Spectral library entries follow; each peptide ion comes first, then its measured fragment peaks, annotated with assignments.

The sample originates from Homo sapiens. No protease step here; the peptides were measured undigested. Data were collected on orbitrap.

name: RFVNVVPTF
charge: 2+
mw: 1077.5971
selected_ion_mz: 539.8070
peak_mz: [1077.599, 1014.405, 930.385, 913.517, 895.504, 885.526, 869.510, 715.424, 698.400, 687.429, 671.422, 670.400, 616.356, 615.369, 600.353, 599.329, 588.360, 571.331, 529.731, 517.287, 500.266, 430.159, 426.175, 403.242, 364.186, 346.176, 301.059, 277.118, 267.133, 244.093, 219.148, 218.986, 199.108, 182.081, 181.097, 171.112, 166.086, 136.076, 133.061, 129.103, 120.081, 86.097]
intensity: [3.0, 5.0, 2.1, 3.6, 1.3, 4.8, 1.2, 100.0, 1.9, 95.3, 1.3, 2.7, 60.3, 5.7, 1.2, 2.6, 32.3, 2.5, 1.8, 19.9, 1.2, 1.0, 3.1, 1.0, 43.9, 6.4, 2.1, 4.4, 19.9, 7.7, 1.5, 1.8, 42.5, 2.6, 2.8, 20.4, 11.6, 6.4, 1.4, 2.0, 15.1, 13.3]
ann: [null, null, null, "b8", null, "a8", null, "b6", "b6-17", "a6", null, null, "b5", null, null, "b5-17", "a5", null, null, "b4", null, null, null, "b3", "y3", "y3-18", null, null, "y2", null, null, null, "int PT", null, "int PT-18", "int PT-28", "y1", null, null, null, "imm. F", null]
Reliability: 99%

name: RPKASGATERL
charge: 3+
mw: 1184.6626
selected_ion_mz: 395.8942
peak_mz: [1185.672, 1149.645, 1072.579, 1054.573, 1036.561, 915.477, 804.420, 733.381, 715.371, 668.383, 646.351, 640.381, 628.339, 622.376, 620.295, 602.292, 597.344, 589.328, 574.308, 551.336, 540.324, 536.796, 533.269, 522.316, 518.292, 515.288, 476.246, 453.293, 435.281, 425.299, 417.245, 411.246, 405.210, 389.892, 382.256, 376.216, 365.231, 364.246, 363.249, 349.230, 314.673, 304.162, 288.202, 271.188, 270.667, 261.661, 259.649, 256.669, 254.161, 218.637, 218.145, 209.139, 171.077, 159.076, 157.109, 145.061, 136.076, 129.102, 129.066, 112.087, 101.071, 86.097, 84.081, 84.044]
intensity: [100.0, 6.4, 54.8, 27.5, 5.3, 4.7, 12.0, 26.9, 10.4, 3.4, 51.6, 25.4, 4.9, 4.6, 5.9, 3.0, 6.5, 27.2, 3.6, 5.6, 3.1, 3.1, 10.4, 2.9, 68.0, 4.4, 4.7, 36.6, 2.8, 21.9, 21.1, 2.8, 11.2, 17.0, 21.5, 3.7, 3.2, 3.7, 2.8, 4.3, 5.2, 3.1, 9.6, 7.9, 4.9, 5.8, 4.4, 9.6, 23.8, 4.8, 22.4, 3.1, 3.0, 3.1, 5.3, 7.4, 3.6, 13.4, 3.7, 3.1, 4.7, 5.5, 12.9, 2.9]
ann: ["precursor", null, null, "b10", "b10-18", null, "y8", "y7", "y7-18", "b7", "y6", null, "y6-18", null, null, null, "b6", "y5", null, null, "b5", null, null, "b5-18", "y4", "y10(2+)", null, "b4", "b4-18", "a4", "y3", null, null, "precursor-18(3+)", "b3", "b8-18(2+)", "b3-17", "b3-18", null, null, "y6-18(2+)", null, "y2", null, "b5(2+)", "b5-18(2+)", "y4(2+)", null, "b2", "b4-17(2+)", "b4-18(2+)", null, null, "int AS", null, "int SG", null, null, "int GA", "imm. R-17", "int GA-28", "imm. L/I", "imm. K-17", "imm. E-18"]
Reliability: 99%